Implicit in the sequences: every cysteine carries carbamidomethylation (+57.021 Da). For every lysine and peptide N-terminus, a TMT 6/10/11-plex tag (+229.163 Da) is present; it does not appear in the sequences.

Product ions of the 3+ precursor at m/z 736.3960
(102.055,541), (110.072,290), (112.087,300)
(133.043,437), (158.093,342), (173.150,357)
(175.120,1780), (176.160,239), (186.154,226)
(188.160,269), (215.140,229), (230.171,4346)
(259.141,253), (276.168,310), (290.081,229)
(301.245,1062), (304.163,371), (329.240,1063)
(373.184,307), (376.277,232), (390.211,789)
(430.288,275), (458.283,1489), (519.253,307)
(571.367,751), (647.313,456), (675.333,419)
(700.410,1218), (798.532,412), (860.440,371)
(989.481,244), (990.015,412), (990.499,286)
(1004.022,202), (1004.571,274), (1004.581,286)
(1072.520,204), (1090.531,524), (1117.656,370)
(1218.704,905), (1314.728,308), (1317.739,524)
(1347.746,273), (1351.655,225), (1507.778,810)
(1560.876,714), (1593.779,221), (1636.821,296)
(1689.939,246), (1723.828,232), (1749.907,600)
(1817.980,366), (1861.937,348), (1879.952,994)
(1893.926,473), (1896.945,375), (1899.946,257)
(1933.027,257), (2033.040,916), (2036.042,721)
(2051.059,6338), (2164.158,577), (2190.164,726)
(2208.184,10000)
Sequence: VELECETIKQENTR (0.99)
Modifications: only the fixed ones
Chemical formula: C87[13C]8H161N23[15N]2O32S
Calculated monoisotopic mass: 2206.1669 Da
Matched intensity: 44%
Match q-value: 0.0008
Protein: Kinetochore protein NDC80 homolog (NDC80, O14777)
Protein positions: 338-351
Neutral mass: 2206.166 Da
Fragment annotation: 175.120 y1+ | 276.168 y2+ | 390.211 y3+ | 519.253 y4+ | 647.313 y5+ | 1004.571 y6+ | 1117.656 y7+ | 1218.704 y8+ | 1347.746 y9+ | 1507.778 y10+ | 1636.821 y11+ | 1749.907 y12+ | 329.240 b1+ | 458.283 b2+ | 571.367 b3+ | 700.410 b4+ | 860.440 b5+ | 989.481 b6+ | 1090.531 b7+ | 1560.876 b9+ | 1817.980 b11+ | 158.093 y1-NH3+ | 259.141 y2-NH3+ | 373.184 y3-NH3+ | 1861.937 y13-NH3+ | 1072.520 b7-H2O+ | 301.245 a1+ | 430.288 a2+ | 102.055 Imm-E | 112.087 Imm-R-NH3 | 133.043 Imm-C(cam) | 230.171 tag ion

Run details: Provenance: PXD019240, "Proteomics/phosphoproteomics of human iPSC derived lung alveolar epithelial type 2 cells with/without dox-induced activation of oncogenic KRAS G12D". The sample derives from Homo sapiens. Sample details: strain: iPSC line with NKX2-1 GFP and SFTPC tdTomato reporters; material: iPSC-derived alveolar epithelial type 2 cells; genotype: doxycycline-inducible KRAS G12D in AAVS1; extract: whole proteome; tmt mix: doxycycline vs vehicle. The peptides result from digestion with trypsin. Spectra were acquired on Q Exactive HF-X. Processing: isotope clusters collapsed and converted to charge 1; other peaks left as measured.